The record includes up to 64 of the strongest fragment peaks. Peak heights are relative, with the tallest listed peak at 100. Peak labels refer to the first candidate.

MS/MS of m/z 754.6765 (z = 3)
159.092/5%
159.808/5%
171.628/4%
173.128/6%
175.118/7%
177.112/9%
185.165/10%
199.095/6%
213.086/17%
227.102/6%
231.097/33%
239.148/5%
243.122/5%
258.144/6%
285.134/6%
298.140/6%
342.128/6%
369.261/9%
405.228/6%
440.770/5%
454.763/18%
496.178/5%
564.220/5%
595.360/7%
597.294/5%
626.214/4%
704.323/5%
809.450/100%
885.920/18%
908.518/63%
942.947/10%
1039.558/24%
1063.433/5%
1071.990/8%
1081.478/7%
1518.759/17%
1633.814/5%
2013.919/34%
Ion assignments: 1063.433 -> y9 | 369.261 -> b3 +LVR | 595.360 -> b5 +PE | 809.450 -> b7 +VD | 405.228 -> b7++ | 908.518 -> b8 +V | 454.763 -> b8++ | 1039.558 -> b9 +M | 1518.759 -> b13 | 885.920 -> b15++ +HD | 942.947 -> b16++ +N | 2013.919 -> b17 +E | 1071.990 -> b18++ +E | 231.097 -> y2-H2O | 185.165 -> a2 | 227.102 -> int PE | 285.134 -> int FH | 496.178 -> int HDNE
Ranked matches:
1) LVRPEVDVMC[+57.0215]TAFHDNEET (prob. 99%)
Formula: C95H148N26O34S2
Share of listed intensity explained: 76%
Backbone bonds with an ion: 11 of 18
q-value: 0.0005
Source protein: Albumin (ALB, P02768)
Protein positions: 139-157
Protein's organism: Homo sapiens
Measured neutral mass: 2261.008 Da
Peptide ends: one end was not made by the enzyme
Order not fixed by the main ion series: L1-R3, P4-E5, V6-D7, T11-F13, H14-D15

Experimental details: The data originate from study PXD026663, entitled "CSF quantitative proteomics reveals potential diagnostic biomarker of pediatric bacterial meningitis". Origin (species): Homo sapiens. Experimental condition: material: cerebrospinal fluid. The proteins were cleaved with trypsin. What were the spectra measured on? Q Exactive. Note that fragments of known charge are reported as if singly charged.